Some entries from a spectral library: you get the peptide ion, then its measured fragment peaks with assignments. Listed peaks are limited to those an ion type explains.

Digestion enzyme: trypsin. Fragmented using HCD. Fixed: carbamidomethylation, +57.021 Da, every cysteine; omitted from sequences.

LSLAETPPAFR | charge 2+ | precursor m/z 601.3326
120.081 (rel. int. 55) = imm. F
157.133 (rel. int. 101) = int(LA-CO)
173.128 (rel. int. 150) = a2
175.119 (rel. int. 72) = y1
183.113 (rel. int. 55) = b2-H2O
185.128 (rel. int. 132) = int(LA)
201.087 (rel. int. 75) = int(AE)
201.123 (rel. int. 217) = b2
254.150 (rel. int. 34) = int(SLA-H2O)
272.160 (rel. int. 103) = int(SLA)
284.124 (rel. int. 31) = int(AET-H2O)
294.169 (rel. int. 89) = y5++
296.197 (rel. int. 274) = b3-H2O
302.134 (rel. int. 41) = int(AET)
314.171 (rel. int. 69) = int(LAE)
314.207 (rel. int. 95) = b3
357.249 (rel. int. 32) = a4
385.244 (rel. int. 61) = b4
401.203 (rel. int. 45) = int(SLAE)
415.219 (rel. int. 31) = int(LAET)
435.727 (rel. int. 48) = y8-H2O++
490.277 (rel. int. 96) = y4
570.304 (rel. int. 68) = y5-NH3
587.330 (rel. int. 999) = y5
597.324 (rel. int. 28) = b6-H2O
688.376 (rel. int. 611) = y6
799.409 (rel. int. 135) = y7-H2O
817.420 (rel. int. 726) = y7
870.446 (rel. int. 81) = y8-H2O
888.456 (rel. int. 815) = y8
1001.540 (rel. int. 180) = y9
1088.571 (rel. int. 123) = y10
ID confidence: very strong